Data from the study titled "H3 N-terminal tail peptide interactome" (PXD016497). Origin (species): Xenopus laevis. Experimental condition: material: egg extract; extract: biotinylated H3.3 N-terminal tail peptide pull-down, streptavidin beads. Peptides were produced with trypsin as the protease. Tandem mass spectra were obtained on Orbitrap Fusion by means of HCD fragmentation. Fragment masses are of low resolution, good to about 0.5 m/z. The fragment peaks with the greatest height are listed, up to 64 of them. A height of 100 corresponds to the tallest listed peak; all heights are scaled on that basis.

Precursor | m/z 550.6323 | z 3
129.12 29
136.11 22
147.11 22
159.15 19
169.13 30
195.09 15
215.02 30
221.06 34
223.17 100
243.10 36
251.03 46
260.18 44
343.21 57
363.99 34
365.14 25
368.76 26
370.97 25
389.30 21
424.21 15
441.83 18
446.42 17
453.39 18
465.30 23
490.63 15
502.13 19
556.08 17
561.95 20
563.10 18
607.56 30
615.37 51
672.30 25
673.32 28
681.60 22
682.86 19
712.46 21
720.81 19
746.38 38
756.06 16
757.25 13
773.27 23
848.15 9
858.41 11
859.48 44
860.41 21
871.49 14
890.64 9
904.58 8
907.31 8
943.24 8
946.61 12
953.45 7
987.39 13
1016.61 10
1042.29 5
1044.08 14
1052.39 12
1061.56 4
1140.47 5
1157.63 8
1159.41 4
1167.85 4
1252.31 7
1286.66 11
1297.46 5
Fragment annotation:
129.12	y1-H2O
136.11	imm Y
147.11	y1
195.09	y3++
223.17	a2
243.10	y2-NH3
251.03	b2
260.18	y2
389.30	y3
615.37	y5
746.38	y6
859.48	y7
860.41	y7 iso1
946.61	y8
1157.63	y10
1286.66	y11
Proposed peptide: SYLENPSLMLLELK - confident, 99%
Formula: C75H124N16O23S
Calculated mass: 1648.8746 Da
Matched intensity: 38%
Backbone bonds with an ion: 10 of 13
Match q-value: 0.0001
Observed mass: 1648.875 Da
Residues the ladder does not order: S1-Y2, N5-P6